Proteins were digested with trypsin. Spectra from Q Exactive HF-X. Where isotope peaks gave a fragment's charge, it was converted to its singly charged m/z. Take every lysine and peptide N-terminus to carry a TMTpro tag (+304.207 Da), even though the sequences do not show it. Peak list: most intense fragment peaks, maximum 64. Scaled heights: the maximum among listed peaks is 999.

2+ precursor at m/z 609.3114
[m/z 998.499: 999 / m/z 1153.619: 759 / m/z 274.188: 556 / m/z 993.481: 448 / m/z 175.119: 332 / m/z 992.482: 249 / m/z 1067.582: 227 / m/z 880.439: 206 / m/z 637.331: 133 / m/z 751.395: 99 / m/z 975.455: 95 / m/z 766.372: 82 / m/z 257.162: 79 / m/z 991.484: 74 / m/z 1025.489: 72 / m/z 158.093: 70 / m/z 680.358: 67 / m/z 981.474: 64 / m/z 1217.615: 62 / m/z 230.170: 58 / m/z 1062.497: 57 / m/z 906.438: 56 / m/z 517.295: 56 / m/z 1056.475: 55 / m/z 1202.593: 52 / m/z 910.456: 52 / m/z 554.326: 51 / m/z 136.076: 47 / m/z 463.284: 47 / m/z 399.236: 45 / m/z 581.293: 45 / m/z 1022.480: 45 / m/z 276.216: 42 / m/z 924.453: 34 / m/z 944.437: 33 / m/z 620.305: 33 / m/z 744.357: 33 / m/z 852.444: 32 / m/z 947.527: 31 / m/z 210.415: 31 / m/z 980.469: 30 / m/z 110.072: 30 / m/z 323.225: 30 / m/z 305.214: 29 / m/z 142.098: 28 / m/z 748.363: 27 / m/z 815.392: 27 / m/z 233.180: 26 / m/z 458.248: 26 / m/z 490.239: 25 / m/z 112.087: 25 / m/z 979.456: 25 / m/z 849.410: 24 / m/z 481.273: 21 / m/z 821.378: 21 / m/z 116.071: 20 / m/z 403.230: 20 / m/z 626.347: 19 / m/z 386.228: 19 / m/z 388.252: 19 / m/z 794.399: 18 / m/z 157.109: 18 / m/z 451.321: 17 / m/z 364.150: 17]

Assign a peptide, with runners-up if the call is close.
M(+15.99)EYAEVR (near certain, 99%)

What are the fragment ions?
175.119	y1
274.188	y2
403.230	y3
637.331	y5
766.372	y6
581.293	b2
744.357	b3
815.392	b4
944.437	b5
157.109	y1-H2O
158.093	y1-NH3
257.162	y2-NH3
620.305	y5-NH3
748.363	y6-H2O
517.295	b2-CH4SO
680.358	b3-CH4SO
751.395	b4-CH4SO
880.439	b5-CH4SO
1025.489	b6-H2O
1217.615	precursor
364.150	internal EYA
112.087	R-NH3 immonium
136.076	Y immonium
305.214	intact tag